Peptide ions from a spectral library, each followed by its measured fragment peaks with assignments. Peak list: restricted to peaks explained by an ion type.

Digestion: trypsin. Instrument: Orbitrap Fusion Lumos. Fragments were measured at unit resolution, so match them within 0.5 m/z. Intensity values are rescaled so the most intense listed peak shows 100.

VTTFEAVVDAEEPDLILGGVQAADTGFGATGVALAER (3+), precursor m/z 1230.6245
<pre>
375.24(21) "y3"
488.33(17) "y4"
550.35(22) "a5"
559.39(38) "y5"
631.42(25) "b6-H2O"
649.36(46) "b6"
715.43(32) "y7"
730.44(26) "b7-H2O"
748.43(46) "b7"
816.52(47) "y8"
829.48(11) "b8-H2O"
847.47(24) "b8"
887.57(29) "y9"
944.55(88) "y10"
962.56(17) "b9"
1033.55(16) "b10"
1091.62(48) "y11"
1148.64(97) "y12"
1162.63(13) "b11"
1249.72(81) "y13"
1291.71(24) "b12"
1346.73(16) "y14-H2O"
1364.73(93) "y14"
1417.77(13) "y15-H2O"
1435.77(100) "y15"
1506.79(85) "y16"
1616.81(42) "b15"
1634.86(71) "y17"
1733.97(13) "y18"
1790.93(24) "y19"
1829.97(13) "y20-H2O"
1847.98(67) "y20"
1961.06(43) "y21"
</pre>
Conf.: firm, 99%

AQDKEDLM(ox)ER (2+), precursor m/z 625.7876
<pre>
200.15(16) "b2"
315.21(12) "b3"
451.27(10) "y3"
468.88(19) "y7(2+)"
526.40(55) "y8(2+)"
564.33(30) "y4"
572.39(21) "b5"
590.32(21) "y9(2+)"
616.99(68) "precursor-H2O(2+)"
679.39(35) "y5"
687.35(11) "b6"
800.40(9) "b7"
808.37(79) "y6"
936.51(34) "y7"
1051.50(100) "y8"
</pre>
Conf.: firm, 99%

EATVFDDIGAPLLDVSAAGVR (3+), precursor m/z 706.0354
<pre>
183.19(10) "b2-H2O"
284.23(8) "b3-H2O"
331.28(8) "y3"
383.27(14) "b4-H2O"
402.37(13) "y4"
473.35(23) "y5"
510.44(7) "b10(2+)"
530.41(8) "b5-H2O"
549.57(53) "y11(2+)"
560.41(67) "y6"
659.45(38) "y7"
760.35(11) "b7-H2O"
774.45(100) "y8"
778.44(20) "b7"
873.47(14) "b8-H2O"
887.56(76) "y9"
930.44(15) "b9-H2O"
948.46(15) "b9"
1000.59(17) "y10"
1001.54(35) "b10-H2O"
1019.51(29) "b10"
1097.64(93) "y11"
1225.72(19) "y13"
</pre>
Conf.: firm, 99%

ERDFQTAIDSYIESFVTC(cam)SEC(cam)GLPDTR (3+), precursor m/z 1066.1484
<pre>
276.15(49) "y2"
488.29(70) "y4"
658.42(19) "y6"
676.35(15) "b5"
777.36(9) "b6"
818.45(32) "y7"
848.51(17) "b7"
947.49(15) "y8"
961.53(27) "b8"
1034.54(31) "y9"
1076.57(33) "b9"
1145.54(22) "b10-H2O"
1163.56(26) "b10"
1175.44(8) "y20(2+)"
1194.53(49) "y10"
1295.56(100) "y11"
1298.70(10) "b22(2+)"
1308.72(9) "b11-H2O"
1326.67(55) "b11"
1394.65(41) "y12"
1411.75(16) "a12"
1421.84(8) "b12-H2O"
1439.69(28) "b12"
1541.74(20) "y13"
1568.80(28) "b13"
1628.75(21) "y14"
1637.84(12) "b14-H2O"
1655.81(15) "b14"
1757.78(22) "y15"
1802.89(16) "b15"
1873.93(14) "a16"
1901.90(17) "b16"
</pre>
Conf.: firm, 99%

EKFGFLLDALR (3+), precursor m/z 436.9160
<pre>
175.17(11) "y1"
288.32(6) "y2"
359.30(34) "y3"
387.19(8) "b3-H2O"
405.24(6) "b3"
462.28(6) "b4"
474.32(100) "y4"
587.37(65) "y5"
591.33(24) "b5-H2O"
609.35(11) "b5"
700.42(9) "y6"
704.45(16) "b6-H2O"
722.42(11) "b6"
887.49(18) "y8-NH3"
</pre>
Conf.: firm, 99%